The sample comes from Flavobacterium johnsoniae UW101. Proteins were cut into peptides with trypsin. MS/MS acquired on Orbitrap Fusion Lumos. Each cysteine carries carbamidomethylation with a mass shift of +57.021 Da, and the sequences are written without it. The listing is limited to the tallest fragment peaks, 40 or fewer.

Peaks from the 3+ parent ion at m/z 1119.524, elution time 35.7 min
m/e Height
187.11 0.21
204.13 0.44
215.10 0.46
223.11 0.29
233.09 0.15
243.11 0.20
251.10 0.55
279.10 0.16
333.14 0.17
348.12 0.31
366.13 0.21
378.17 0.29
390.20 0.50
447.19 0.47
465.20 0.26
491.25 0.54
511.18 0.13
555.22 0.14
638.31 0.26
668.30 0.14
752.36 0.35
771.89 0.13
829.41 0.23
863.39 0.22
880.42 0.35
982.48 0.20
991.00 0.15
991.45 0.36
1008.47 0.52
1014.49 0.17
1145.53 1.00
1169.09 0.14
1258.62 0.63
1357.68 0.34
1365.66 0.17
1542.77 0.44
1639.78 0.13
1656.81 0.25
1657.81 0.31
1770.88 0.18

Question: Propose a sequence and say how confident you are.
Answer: VDYSYGNSANQIQM[Oxidation]LNGQVLHQQNFTGEGK
Conf.: 0.99

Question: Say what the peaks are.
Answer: 1145.53 y_10, 1258.62 y_11, 251.10 internal-YS, 491.25 y_5, 1008.47 y_9, 390.20 y_4, 447.19 b_4-18, 215.10 b_2, 1542.77 y_14, 204.13 y_2, 991.45 y_9-17, 752.36 y_7, 880.42 y_8, 1357.68 y_12, 348.12 internal-DYS-18, 1657.81 y_15 isotope, 378.17 b_3, 223.11 internal-YS-28, 465.20 b_4, 638.31 y_6, 1656.81 y_15, 863.39 y_8-17, 366.13 internal-DYS, 187.11 a_2, 243.11 internal-NQ, 1014.49 y_18-17(2+), 279.10 internal-DY, 233.09 internal-YS-18, 771.89 y_14(2+), 1639.78 y_15-17

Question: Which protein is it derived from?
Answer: Peptidase S8 and S53, subtilisin, kexin, sedolisin (Fjoh_2389, A5FHB0), residues 142 to 171.

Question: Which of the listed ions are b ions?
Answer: b2, b3 and b4.

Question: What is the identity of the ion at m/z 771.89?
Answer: m/z 771.89 is due to y_14(2+), that is, the last 14 residues (GQVLHQQNFTGEGK), charge 2+.